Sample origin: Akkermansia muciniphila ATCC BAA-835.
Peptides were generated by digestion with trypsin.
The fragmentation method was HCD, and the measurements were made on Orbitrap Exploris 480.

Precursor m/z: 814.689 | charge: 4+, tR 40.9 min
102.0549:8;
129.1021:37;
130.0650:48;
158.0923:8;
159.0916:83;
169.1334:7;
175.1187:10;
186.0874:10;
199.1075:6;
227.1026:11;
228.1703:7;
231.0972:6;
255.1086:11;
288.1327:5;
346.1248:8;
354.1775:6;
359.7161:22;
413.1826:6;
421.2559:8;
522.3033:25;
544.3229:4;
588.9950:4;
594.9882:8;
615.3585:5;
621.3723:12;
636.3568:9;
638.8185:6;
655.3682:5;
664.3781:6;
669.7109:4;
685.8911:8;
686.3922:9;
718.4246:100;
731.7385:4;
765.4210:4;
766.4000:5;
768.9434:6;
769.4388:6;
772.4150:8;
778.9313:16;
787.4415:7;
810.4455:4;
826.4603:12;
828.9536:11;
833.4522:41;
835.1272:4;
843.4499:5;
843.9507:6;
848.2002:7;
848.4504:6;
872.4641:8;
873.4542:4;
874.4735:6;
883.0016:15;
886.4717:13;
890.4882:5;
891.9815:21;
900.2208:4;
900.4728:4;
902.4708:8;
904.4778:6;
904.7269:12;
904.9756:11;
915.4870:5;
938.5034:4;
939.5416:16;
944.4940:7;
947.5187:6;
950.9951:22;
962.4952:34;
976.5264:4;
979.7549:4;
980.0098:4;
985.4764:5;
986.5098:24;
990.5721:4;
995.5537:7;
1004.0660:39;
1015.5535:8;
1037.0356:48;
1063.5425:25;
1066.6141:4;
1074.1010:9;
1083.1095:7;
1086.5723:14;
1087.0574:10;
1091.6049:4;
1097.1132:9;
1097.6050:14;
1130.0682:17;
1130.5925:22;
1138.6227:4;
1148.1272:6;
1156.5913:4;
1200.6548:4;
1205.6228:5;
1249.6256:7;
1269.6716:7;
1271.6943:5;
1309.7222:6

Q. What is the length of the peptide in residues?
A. Number of residues: 27.

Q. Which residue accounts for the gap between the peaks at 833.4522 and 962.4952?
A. Gap of 129.0430 observed, consistent with residue mass 129.0426 for glutamate (E).

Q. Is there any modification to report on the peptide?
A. None to report.

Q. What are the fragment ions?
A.
- y1, 175.1187
- y3, 421.2559
- y4, 522.3033
- y5, 621.3723
- y6, 718.4246
- y6^2, 359.7161
- y7, 833.4522
- y8, 962.4952
- y9, 1063.5425
- y10, 1249.6256
- b2, 228.1703
- b11, 1309.7222
- b11^2, 655.3682
- b13^2, 768.9434
- b14^2, 826.4603
- b15^2, 883.0016
- b16^2, 939.5416
- b17^2, 1004.0660
- b17^3, 669.7109
- b18^2, 1097.1132
- b18^3, 731.7385
- b19^3, 765.4210
- b21^2, 1269.6716
- y1-NH3, 158.0923
- b17-NH3^2, 995.5537
- b19-H2O^2, 1138.6227
- int TE, 231.0972
- int WT, 288.1327
- int TED, 346.1248
- Imm-E, 102.0549
- Imm-W, 159.0916
- b13^2 13C, 769.4388

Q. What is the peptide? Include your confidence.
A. VKNIVRELNNEKVDILEWTEDPVTFVR
Assignment confidence: confident
Could also be: nothing close

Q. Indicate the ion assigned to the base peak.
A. The ion y6 accounts for m/z 718.4246: the last 6 residues (PVTFVR), charge 1+.

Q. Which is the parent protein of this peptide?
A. Transcription termination/antitermination protein NusA (nusA, B2UQQ4), residues 263 to 289.

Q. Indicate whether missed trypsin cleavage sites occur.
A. n = 3; after K2, R6 and K12.